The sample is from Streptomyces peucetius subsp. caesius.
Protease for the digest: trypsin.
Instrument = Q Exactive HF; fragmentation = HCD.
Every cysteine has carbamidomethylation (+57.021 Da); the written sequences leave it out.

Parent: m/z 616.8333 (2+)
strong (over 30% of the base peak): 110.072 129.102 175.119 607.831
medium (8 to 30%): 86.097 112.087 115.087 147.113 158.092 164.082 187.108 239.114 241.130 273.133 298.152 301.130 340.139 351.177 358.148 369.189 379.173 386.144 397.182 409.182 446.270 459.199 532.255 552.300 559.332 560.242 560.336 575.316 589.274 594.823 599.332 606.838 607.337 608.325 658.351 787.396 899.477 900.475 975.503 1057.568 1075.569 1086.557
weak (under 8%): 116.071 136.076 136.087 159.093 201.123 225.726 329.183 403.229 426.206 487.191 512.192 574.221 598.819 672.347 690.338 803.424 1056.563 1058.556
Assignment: TRTALDEATVR
Estimated confidence: 0.99
Monoisotopic mass: 1231.6521 Da
Precursor mass error: -0.0 ppm
Backbone bonds with an ion: 6 of 10
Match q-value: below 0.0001
Stretches of unproven order: T1-R2, T3-A4, A8-V10
Peak annotations: 175.119 [y1+] | 607.831 [precursor-H2O++] | 575.316 [y5+] | 658.351 [b6+] | 975.503 [y9+] | 241.130 [b2-NH3+] | 787.396 [b7+] | 86.097 [L/I immonium] | 112.087 [R-NH3 immonium] | 158.092 [y1-NH3+] | 446.270 [y4+] | 608.325 [precursor-NH3++] | 690.338 [y6+] | 803.424 [y7+] | 1058.556 [b10+]